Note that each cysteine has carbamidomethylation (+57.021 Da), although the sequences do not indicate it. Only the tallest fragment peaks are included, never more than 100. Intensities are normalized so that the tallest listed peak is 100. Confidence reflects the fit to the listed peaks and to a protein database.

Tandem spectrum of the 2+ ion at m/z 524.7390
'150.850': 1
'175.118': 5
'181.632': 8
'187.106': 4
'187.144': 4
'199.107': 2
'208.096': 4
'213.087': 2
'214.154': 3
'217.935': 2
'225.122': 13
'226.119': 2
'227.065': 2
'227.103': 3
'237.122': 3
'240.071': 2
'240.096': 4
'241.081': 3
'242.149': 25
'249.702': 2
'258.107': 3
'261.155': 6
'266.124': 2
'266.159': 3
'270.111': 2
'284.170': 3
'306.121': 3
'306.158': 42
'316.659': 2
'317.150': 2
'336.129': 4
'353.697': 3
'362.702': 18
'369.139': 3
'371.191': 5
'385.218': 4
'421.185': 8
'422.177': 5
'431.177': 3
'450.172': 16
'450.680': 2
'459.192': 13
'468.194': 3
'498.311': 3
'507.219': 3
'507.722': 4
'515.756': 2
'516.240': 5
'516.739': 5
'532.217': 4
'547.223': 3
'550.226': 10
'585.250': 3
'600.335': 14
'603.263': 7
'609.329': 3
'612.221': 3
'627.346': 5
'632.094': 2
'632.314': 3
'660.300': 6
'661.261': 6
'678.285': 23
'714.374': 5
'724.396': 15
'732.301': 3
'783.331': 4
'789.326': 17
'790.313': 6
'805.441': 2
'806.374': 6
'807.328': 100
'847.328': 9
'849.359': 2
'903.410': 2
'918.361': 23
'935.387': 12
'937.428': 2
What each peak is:
- 175.12: y_1
- 214.15: a_2
- 225.12: b_2-NH3
- 240.10: internal QE-H2O
- 242.15: b_2
- 258.11: internal QE
- 306.16: y_2
- 371.19: b_3
- 421.19: y_3
- 459.19: y_7-H2O²⁺
- 468.19: y_7²⁺
- 532.22: y_4-H2O
- 550.23: y_4
- 661.26: y_5-NH3
- 678.29: y_5
- 807.33: y_6
- 918.36: y_7-NH3
- 935.39: y_7
Potential peptides:
1) LQEQEDMR, 0.99
Mods: none
Formula: C41H69N13O17S
Calculated mass: 1047.4655 Da
Error: -2.0 ppm
Share of listed intensity explained: 53%
Bonds covered: 7 of 7
Precursor neutral mass: 1047.463 Da

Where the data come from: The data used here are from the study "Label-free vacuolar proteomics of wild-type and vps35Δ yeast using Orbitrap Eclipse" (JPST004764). The sample comes from Saccharomyces cerevisiae. Experimental condition: strain: BY4741; material: isolated vacuoles; genotype: vps35 deletion; time: stationary phase. Protease for the digest: trypsin. Fragmentation was carried out by HCD, with Orbitrap Eclipse as the instrument.